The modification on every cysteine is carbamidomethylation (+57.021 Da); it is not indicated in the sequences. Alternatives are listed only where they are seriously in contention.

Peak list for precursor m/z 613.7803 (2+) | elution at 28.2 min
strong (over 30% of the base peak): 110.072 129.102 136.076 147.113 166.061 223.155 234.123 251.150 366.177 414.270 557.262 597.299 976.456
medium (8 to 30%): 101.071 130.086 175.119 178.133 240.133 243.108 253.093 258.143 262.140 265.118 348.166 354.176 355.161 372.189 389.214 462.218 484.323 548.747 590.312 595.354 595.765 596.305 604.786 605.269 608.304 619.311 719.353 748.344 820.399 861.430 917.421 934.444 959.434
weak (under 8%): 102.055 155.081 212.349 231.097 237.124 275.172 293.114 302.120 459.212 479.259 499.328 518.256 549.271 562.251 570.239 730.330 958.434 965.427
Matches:
#1 [+27.9949]-TYNTEKAEDK, 50%
#2 T[+27.9949]YNTEKAEDK, 35%
Organism: Mus musculus; Measured neutral mass: 1225.546 Da
Identified fragments (top candidate): a1 at 102.055 | y1-H2O at 129.102 | y1-NH3 at 130.086 | Y immonium at 136.076 | y1 at 147.113 | y2 at 262.140 | a2 at 265.118 | b2 at 293.114 | y8-NH3 2+ at 459.212 | y4 at 462.218 | y5 at 590.312 | p-NH3 2+ at 605.269 | y6 at 719.353 | y7 at 820.399 | y8-NH3 at 917.421 | y8 at 934.444 | b8 at 965.427

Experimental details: Sample organism: Mus musculus. Recorded for this sample: genotype: wild type; material: intestine; extract: integral membrane fraction (carbonate-extracted); time: adult. The proteins underwent trypsin digestion.